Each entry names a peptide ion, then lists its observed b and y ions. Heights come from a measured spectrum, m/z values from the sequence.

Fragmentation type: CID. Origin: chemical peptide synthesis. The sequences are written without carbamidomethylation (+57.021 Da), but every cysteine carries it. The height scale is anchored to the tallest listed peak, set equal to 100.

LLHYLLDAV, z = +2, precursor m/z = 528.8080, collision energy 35
943.52|1 [y8]
939.53|42 [b8]
868.49|27 [b7]
830.44|1 [y7]
753.47|25 [b6]
693.38|2 [y6]
640.38|11 [b5]
472.27|1 [y8²⁺]
470.27|100 [b8²⁺]
434.75|5 [b7²⁺]
417.23|5 [y4]
377.24|1 [b6²⁺]
364.23|4 [b3]
304.15|7 [y3]
227.18|1 [b2]
189.12|9 [y2]

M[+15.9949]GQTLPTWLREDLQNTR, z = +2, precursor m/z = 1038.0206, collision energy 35
1928.00|1 [y16]
1900.92|2 [b16]
1799.87|1 [b15]
1685.83|1 [b14]
1641.87|1 [y13]
1557.77|2 [b13]
1528.79|2 [y12]
1444.69|45 [b12]
1431.73|1 [y11]
1330.69|5 [y10]
1329.66|4 [b11]
1200.62|1 [b10]
1144.61|1 [y9]
1044.52|1 [b9]
1031.52|1 [y8]
935.99|5 [y15²⁺]
931.43|3 [b8]
900.44|1 [b15²⁺]
875.42|4 [y7]
871.96|2 [y14²⁺]
843.42|1 [b14²⁺]
821.44|8 [y13²⁺]
779.39|1 [b13²⁺]
764.90|12 [y12²⁺]
746.38|10 [y6]
716.37|1 [y11²⁺]
665.85|2 [y10²⁺]
644.31|1 [b6]
631.35|100 [y5]
547.25|1 [b5]
518.27|2 [y4]
390.21|3 [y3]
333.12|1 [b3]

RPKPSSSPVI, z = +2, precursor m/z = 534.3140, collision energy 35
936.53|5 [b9]
911.52|3 [y9]
837.46|1 [b8]
814.47|15 [y8]
740.40|44 [b7]
686.37|10 [y7]
653.37|3 [b6]
589.32|1 [y6]
566.34|4 [b5]
502.29|4 [y5]
479.31|3 [b4]
468.77|100 [b9²⁺]
456.26|2 [y9²⁺]
419.23|12 [b8²⁺]
415.26|3 [y4]
407.74|1 [y8²⁺]
382.26|19 [b3]
370.71|3 [b7²⁺]
328.22|26 [y3]
254.16|42 [b2]
231.17|2 [y2]

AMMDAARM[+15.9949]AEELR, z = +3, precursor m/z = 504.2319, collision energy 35
1223.49|1 [b11]
965.40|1 [b9]
920.46|1 [y7]
894.36|1 [b8]
764.36|1 [y6]
747.33|1 [b7]
720.33|4 [y12²⁺]
668.79|1 [b12²⁺]
654.81|100 [y11²⁺]
617.33|1 [y5]
612.25|1 [b11²⁺]
591.23|1 [b6]
589.29|19 [y10²⁺]
547.73|3 [b10²⁺]
546.29|2 [y4]
531.77|6 [y9²⁺]
520.19|1 [b5]
496.25|4 [y8²⁺]
483.20|6 [b9²⁺]
460.73|3 [y7²⁺]
449.15|2 [b4]
447.69|4 [b8²⁺]
417.25|2 [y3]
382.68|1 [y6²⁺]
374.17|1 [b7²⁺]
334.13|1 [b3]
309.17|1 [y5²⁺]
288.20|1 [y2]
273.65|1 [y4²⁺]
209.13|1 [y3²⁺]
203.08|6 [b2]
175.12|5 [y1]

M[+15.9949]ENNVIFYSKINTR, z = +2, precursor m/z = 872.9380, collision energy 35
1597.83|1 [y13]
1570.76|1 [b13]
1469.71|4 [b12]
1468.79|3 [y12]
1355.67|10 [b11]
1354.75|8 [y11]
1242.58|3 [b10]
1240.70|13 [y10]
1141.64|98 [y9]
1114.49|3 [b9]
1028.55|100 [y8]
1027.46|6 [b8]
881.48|35 [y7]
864.39|31 [b7]
799.42|6 [y13²⁺]
735.36|31 [b12²⁺]
734.90|31 [y12²⁺]
718.42|44 [y6]
717.32|11 [b6]
678.34|5 [b11²⁺]
677.88|5 [y11²⁺]
631.39|13 [y5]
620.86|2 [y10²⁺]
604.24|38 [b5]
571.32|3 [y9²⁺]
514.78|1 [y8²⁺]
505.17|10 [b4]
503.29|20 [y4]
441.25|4 [y7²⁺]
391.13|5 [b3]
390.21|15 [y3]
277.09|2 [b2]
276.17|3 [y2]

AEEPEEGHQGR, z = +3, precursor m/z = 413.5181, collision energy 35
812.36|2 [y7]
685.27|1 [b6]
683.32|3 [y6]
584.25|8 [y10²⁺]
556.22|2 [b5]
554.28|6 [y5]
519.73|100 [y9²⁺]
504.21|2 [b9²⁺]
455.21|95 [y8²⁺]
440.18|4 [b8²⁺]
360.20|4 [y3]
342.16|4 [y6²⁺]
330.13|14 [b3]
277.64|7 [y5²⁺]
249.13|2 [y4²⁺]
232.14|1 [y2]
201.09|38 [b2]
175.12|5 [y1]

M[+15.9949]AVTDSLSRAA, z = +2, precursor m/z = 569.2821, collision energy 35
990.52|1 [y10]
977.47|3 [b9]
919.48|29 [y9]
821.37|30 [b8]
820.42|58 [y8]
734.34|5 [b7]
719.37|11 [y7]
621.25|7 [b6]
604.34|14 [y6]
534.22|18 [b5]
524.76|100 [b10²⁺]
517.31|12 [y5]
495.76|5 [y10²⁺]
489.24|60 [b9²⁺]
460.25|7 [y9²⁺]
419.20|5 [b4]
410.71|1 [y8²⁺]
404.23|29 [y4]
318.15|30 [b3]
317.19|5 [y3]
302.67|2 [y6²⁺]
219.08|21 [b2]